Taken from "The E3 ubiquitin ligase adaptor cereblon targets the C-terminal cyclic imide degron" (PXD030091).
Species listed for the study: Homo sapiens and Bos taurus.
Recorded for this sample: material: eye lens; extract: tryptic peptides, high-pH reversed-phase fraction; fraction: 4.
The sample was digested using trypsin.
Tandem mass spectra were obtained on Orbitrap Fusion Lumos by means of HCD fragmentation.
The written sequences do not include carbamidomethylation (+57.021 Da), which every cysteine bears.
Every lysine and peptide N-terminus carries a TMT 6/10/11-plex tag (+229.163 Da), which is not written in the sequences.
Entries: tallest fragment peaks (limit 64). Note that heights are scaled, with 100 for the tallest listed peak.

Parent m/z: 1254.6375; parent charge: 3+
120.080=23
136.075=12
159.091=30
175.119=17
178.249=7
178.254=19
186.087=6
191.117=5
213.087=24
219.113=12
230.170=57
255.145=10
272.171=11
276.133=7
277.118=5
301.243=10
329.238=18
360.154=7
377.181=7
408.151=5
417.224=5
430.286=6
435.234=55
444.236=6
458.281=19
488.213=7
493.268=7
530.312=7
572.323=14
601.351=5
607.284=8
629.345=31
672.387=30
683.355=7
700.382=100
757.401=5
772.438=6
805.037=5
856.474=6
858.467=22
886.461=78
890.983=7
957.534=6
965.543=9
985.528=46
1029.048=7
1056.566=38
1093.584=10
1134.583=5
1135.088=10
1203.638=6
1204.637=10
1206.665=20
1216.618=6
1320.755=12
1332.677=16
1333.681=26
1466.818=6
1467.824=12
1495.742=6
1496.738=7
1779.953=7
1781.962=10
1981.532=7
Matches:
- VENGAWVAFEYPDFQGQQFILEKGDYPR - 99%
PTMs: only the fixed ones; Calculated monoisotopic mass: 3760.8931 Da; Share of listed intensity explained: 83%; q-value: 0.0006; Source protein: Beta-crystallin A2 (CRYBA2, P26444); Taxon: Bos taurus; Neutral mass: 3760.891 Da; Order not fixed by the main ion series: P12-Q15, G16-Q18, F19-I20, E22-K23, G24-D25
Labelled peaks: 175.119 is y1 | 272.171 is y2 | 435.234 is y3 | 607.284 is y5 | 1093.584 is y7 | 1206.665 is y8 | 1466.818 is y10 | 1779.953 is y13 | 329.238 is b1 | 458.281 is b2 | 572.323 is b3 | 629.345 is b4 | 700.382 is b5 | 886.461 is b6 | 985.528 is b7 | 1056.566 is b8 | 1203.638 is b9 | 1332.677 is b10 | 1495.742 is b11 | 255.145 is y2-NH3 | 417.224 is y3-H2O | 683.355 is b5-NH3 | 301.243 is a1 | 430.286 is a2 | 601.351 is a4 | 672.387 is a5 | 858.467 is a6 | 957.534 is a7 | 186.087 is int(QG) | 191.117 is int(AF-CO) | 213.087 is int(PD) | 219.113 is int(AF) | 276.133 is int(FQ) | 277.118 is int(FE) | 360.154 is int(PDF) | 488.213 is int(PDFQ) | 530.312 is int(KGD) | 120.080 is F immonium | 136.075 is Y immonium | 159.091 is W immonium | 230.170 is cleaved tag | 1333.681 is b10 M+1 | 1496.738 is b11 M+1